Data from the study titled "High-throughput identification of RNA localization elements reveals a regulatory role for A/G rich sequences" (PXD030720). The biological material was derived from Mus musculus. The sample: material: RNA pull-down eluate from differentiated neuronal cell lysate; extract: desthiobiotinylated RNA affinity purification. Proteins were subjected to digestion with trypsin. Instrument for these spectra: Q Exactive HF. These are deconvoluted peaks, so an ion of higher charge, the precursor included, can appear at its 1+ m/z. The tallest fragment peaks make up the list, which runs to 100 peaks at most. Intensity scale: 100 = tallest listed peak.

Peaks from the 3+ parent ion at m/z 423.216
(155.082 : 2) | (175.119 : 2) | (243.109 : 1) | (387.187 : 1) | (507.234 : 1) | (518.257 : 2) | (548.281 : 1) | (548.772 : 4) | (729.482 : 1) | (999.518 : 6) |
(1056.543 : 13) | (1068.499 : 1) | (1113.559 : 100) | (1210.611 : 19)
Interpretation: GPGGPR(me2)GGPSGGMR
How sure: 35%
Also possible: none
Observed mass: 1266.626 Da
Identified fragments: 1113.559 y12, 1210.611 y13, 1056.543 y11, 999.518 y10, 548.772 y12-NH3^2+, 155.082 b2, 175.119 y1, 507.234 y5, 548.281 y12-H2O^2+